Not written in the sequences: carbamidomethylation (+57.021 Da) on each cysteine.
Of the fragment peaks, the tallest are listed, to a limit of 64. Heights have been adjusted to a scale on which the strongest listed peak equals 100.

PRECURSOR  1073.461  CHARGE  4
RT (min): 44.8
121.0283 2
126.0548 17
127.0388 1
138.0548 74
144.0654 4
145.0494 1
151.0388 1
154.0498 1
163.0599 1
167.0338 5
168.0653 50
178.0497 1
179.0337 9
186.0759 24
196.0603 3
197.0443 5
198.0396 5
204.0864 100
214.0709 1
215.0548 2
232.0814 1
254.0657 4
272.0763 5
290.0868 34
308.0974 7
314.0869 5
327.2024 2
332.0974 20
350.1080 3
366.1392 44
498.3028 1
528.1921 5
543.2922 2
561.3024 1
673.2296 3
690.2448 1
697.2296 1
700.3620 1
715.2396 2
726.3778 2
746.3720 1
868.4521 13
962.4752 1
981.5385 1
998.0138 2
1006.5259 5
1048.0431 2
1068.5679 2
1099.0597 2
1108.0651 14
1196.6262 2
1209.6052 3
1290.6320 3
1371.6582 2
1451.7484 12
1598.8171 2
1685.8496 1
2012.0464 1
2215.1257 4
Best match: VN[Glycan:HexNAc5Hex4NeuGc2]LSFPSAQSLPASDTHLK at M+1
Reliability: 90%
Modifications: an N-glycan of composition HexNAc5Hex4NeuGc2 on N2 | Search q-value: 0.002 | Source protein: Pregnancy zone protein (Pzp, Q61838) | Location: 567-585 | Order not fixed by the main ion series: V1-L3, P6-A8, P12-A13, S14-D15, T16-K19
Identified fragments:
204.09,oxonium HexNAc
138.05,oxonium HexNAc fragment
168.07,oxonium HexNAc-2H2O
366.14,oxonium HexHexNAc
290.09,oxonium NeuGc-H2O
186.08,oxonium HexNAc-H2O
1108.07,Y1++
868.45,y8
1451.75,y14
308.10,oxonium NeuGc
528.19,oxonium Hex2HexNAc
1006.53,Y0++
144.07,oxonium HexNAc fragment
2215.13,Y1
1209.61,Y2++
1290.63,Y3++
726.38,y14++
1068.57,y10
1598.82,y15
1371.66,Y4++
327.20,b3
543.29,b5-H2O
1196.63,y11
498.30,y4
2012.05,Y0
1685.85,y16
981.54,y9
561.30,b5
700.36,y6

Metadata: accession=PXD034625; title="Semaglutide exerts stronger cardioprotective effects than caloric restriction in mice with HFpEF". The sample was taken from Mus musculus. Experimental condition: material: blood plasma. The digestion used trypsin. The method of fragmentation was HCD.